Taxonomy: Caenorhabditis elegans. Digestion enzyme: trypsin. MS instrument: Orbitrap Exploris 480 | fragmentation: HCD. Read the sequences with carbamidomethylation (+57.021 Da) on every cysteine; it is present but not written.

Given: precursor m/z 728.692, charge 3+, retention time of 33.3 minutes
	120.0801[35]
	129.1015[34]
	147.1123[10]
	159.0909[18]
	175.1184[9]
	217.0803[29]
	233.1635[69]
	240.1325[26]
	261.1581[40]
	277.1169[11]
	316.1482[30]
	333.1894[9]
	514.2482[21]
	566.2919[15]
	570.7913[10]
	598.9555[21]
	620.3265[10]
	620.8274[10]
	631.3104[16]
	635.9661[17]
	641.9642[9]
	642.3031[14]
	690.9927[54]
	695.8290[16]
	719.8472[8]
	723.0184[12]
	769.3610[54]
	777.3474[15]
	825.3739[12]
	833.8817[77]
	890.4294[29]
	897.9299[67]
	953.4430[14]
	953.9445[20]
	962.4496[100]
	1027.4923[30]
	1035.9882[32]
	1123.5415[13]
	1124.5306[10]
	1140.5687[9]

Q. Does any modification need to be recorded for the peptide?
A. None.

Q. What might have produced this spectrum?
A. IFEKEFELEQENTESRR - 0.99

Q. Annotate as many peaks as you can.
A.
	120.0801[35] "imm(F)"
	129.1015[34] "unknown"
	147.1123[10] "unknown"
	159.0909[18] "unknown"
	175.1184[9] "y1"
	217.0803[29] "internal ES"
	233.1635[69] "a2"
	240.1325[26] "unknown"
	261.1581[40] "b2"
	277.1169[11] "internal FE"
	316.1482[30] "unknown"
	333.1894[9] "unknown"
	514.2482[21] "unknown"
	566.2919[15] "unknown"
	570.7913[10] "unknown"
	598.9555[21] "y14^3"
	620.3265[10] "unknown"
	620.8274[10] "unknown"
	631.3104[16] "y10^2"
	635.9661[17] "unknown"
	641.9642[9] "unknown"
	642.3031[14] "unknown"
	690.9927[54] "y16^3"
	695.8290[16] "y11^2"
	719.8472[8] "unknown"
	723.0184[12] "precursor-NH3^3"
	769.3610[54] "y12^2"
	777.3474[15] "unknown"
	825.3739[12] "y13-NH3^2"
	833.8817[77] "y13^2"
	890.4294[29] "unknown"
	897.9299[67] "y14^2"
	953.4430[14] "y15-H2O^2"
	953.9445[20] "y15-NH3^2"
	962.4496[100] "y15^2"
	1027.4923[30] "unknown"
	1035.9882[32] "y16^2"
	1123.5415[13] "unknown"
	1124.5306[10] "unknown"
	1140.5687[9] "unknown"